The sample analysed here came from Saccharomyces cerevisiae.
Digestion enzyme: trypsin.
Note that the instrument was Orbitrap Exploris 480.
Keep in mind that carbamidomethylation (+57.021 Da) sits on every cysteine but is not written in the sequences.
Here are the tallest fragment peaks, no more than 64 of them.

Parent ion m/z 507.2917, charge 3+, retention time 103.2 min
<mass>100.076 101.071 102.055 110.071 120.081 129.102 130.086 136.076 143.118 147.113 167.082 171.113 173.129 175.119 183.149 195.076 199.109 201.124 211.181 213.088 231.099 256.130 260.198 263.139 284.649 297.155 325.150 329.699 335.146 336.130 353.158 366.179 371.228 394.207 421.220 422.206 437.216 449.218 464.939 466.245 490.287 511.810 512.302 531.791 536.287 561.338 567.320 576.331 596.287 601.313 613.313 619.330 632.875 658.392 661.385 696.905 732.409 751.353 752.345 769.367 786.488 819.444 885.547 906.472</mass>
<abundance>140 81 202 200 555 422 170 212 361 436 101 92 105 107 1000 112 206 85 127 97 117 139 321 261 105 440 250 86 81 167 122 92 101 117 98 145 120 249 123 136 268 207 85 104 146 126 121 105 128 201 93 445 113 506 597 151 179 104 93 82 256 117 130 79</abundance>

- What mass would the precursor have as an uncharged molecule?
  1518.853 Da, i.e. (m/z − 1.00728) × 3.

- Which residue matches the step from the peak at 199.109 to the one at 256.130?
  The gap is 57.021, which matches glycine (G), residue mass 57.021.

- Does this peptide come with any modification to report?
  Modified: yes (formylation on the N-terminus).

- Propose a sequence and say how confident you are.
  [Formyl]-VAGIEHVKPPGFIK
Conf.: probable

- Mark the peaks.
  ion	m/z
a1	100.08
imm. E	102.06
imm. H	110.07
imm. F	120.08
y1-18	129.10
y1-17	130.09
y1	147.11
a2	171.11
b2	199.11
b3	256.13
y2	260.20
y6(2+)	329.70
int. EHV	366.18
int. GIEH	437.22
y13(3+)	464.94
y9(2+)	511.81
y5	561.34
y10-18(2+)	567.32
y10(2+)	576.33
y11(2+)	632.88
y6	658.39
y12(2+)	661.39
y13(2+)	696.91
y7	786.49
y8	885.55